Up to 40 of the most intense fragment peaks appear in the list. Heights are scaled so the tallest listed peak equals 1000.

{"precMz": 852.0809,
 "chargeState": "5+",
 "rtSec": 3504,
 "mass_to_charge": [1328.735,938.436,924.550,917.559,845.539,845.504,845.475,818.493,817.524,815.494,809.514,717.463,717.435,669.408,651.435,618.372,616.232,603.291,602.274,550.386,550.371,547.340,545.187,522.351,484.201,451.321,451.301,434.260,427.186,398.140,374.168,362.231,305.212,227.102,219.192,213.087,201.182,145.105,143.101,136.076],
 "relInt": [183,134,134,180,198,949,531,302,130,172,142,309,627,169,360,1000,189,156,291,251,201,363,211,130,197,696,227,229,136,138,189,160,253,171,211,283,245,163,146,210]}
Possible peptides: {"(+304.21)-ELAVQPDVDGFLVGGASLK(+304.21)PEFIDIINSATVK(+304.21) selected as M+1": "fair", "(+304.21)-ELAVQPDVDGFLVGGASLK(+304.21)PEFIDIIN(+0.98)SATVK(+304.21)": "speculative"}
Protein: Triosephosphate isomerase (Ahy_A08g039181, A0A445BVJ1)
Protein positions: 220-251
Observed mass: 4255.368 Da (M+1 peak)
Peak labels, taking the likeliest candidate: {"213.087": "int. PD", "227.102": "int. PE", "305.212": "intact tag", "374.168": "int. NSAT", "427.186": "int. PDVD", "434.260": "b1", "451.321": "y1", "484.201": "int. PDVDG", "547.340": "b2", "550.386": "y2", "618.372": "b3", "651.435": "y3", "717.435": "b4", "809.514": "y5", "845.504": "b5", "924.550": "b6-18"}

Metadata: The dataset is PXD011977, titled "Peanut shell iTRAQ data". Sample: Arachis hypogaea. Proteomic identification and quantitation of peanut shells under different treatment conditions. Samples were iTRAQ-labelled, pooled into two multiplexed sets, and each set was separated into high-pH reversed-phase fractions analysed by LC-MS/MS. Protein digestion was performed with trypsin. Spectra from TripleTOF 5600.